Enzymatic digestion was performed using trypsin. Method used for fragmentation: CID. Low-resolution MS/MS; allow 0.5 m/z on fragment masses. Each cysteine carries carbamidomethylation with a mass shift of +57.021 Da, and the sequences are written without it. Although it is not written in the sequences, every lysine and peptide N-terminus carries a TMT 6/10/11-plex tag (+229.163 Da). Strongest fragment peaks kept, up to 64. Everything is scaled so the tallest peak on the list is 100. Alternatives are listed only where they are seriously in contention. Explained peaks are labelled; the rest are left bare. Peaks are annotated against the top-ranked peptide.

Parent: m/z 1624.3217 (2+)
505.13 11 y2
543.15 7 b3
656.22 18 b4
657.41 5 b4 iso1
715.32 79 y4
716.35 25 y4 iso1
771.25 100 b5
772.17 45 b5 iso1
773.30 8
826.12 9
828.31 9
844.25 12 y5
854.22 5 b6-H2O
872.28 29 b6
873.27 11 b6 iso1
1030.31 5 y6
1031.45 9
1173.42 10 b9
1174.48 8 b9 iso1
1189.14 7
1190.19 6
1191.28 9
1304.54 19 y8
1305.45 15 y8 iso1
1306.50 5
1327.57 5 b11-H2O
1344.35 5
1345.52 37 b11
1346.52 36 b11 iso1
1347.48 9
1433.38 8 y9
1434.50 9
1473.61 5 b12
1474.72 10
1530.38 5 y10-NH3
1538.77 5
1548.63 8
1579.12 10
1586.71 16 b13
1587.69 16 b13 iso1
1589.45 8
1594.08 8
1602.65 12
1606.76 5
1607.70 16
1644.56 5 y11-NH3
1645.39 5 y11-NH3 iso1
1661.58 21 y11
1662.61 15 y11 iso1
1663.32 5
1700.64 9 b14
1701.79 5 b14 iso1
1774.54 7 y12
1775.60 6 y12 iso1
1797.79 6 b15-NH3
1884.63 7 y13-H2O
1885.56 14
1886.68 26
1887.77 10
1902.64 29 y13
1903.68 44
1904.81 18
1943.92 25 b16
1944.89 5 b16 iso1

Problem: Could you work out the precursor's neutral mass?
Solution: Neutral mass = 2 × (m/z − 1.00728) = 3246.629 Da.

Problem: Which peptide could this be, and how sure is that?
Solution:
1) LTVIDTPGFGDQINNENCWEPIEK | 99%

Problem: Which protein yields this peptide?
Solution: Neuronal-specific septin-3 (Septin3, Q9Z1S5), residues 121 to 144.

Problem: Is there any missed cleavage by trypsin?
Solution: No missed sites.

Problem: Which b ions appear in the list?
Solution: b3, b4, b5, b6, b9, b11, b12, b13, b14 and b16.

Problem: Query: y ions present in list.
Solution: y2, y4, y5, y6, y8, y9, y11, y12 and y13.